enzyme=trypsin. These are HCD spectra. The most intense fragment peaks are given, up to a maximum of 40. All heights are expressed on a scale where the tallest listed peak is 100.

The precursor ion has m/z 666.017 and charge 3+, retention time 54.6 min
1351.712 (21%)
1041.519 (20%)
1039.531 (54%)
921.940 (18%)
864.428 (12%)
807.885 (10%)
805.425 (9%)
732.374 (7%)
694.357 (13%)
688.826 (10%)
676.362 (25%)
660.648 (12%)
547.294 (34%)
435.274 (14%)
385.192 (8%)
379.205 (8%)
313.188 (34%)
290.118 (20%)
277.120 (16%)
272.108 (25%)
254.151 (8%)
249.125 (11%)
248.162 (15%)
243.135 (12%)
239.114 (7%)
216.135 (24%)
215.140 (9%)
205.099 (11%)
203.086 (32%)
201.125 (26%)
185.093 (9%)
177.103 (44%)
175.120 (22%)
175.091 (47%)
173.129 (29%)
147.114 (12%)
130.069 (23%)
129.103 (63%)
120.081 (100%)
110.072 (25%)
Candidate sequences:
1) MASILEPSKPTFFPAMTK: almost certain
Calculated monoisotopic mass: 1995.0209 Da
Explained intensity: 71%
Backbone bonds with an ion: 9 of 17
Precursor neutral mass: 1995.029 Da
Order not shown by the fragments: M1-A2, I4-E6, P7-K9, P10-F12, P14-A15
What each peak is: 120.08: immonium F; 129.10: y1-H2O; 1039.53: y9; 175.09: a2; 313.19: internal PSK; 547.29: y5; 203.09: b2; 173.13: internal SI-CO; 201.13: internal SI; 272.11: b3-H2O; 676.36: y12^2; 216.14: internal SK; 1351.71: y12; 290.12: b3; 248.16: y2; 694.36: y6; 147.11: y1; 243.14: internal LE; 249.13: internal TF; 185.09: internal PS; 215.14: internal LE-CO; 385.19: b4-H2O; 379.21: y3; 732.37: y13-NH3^2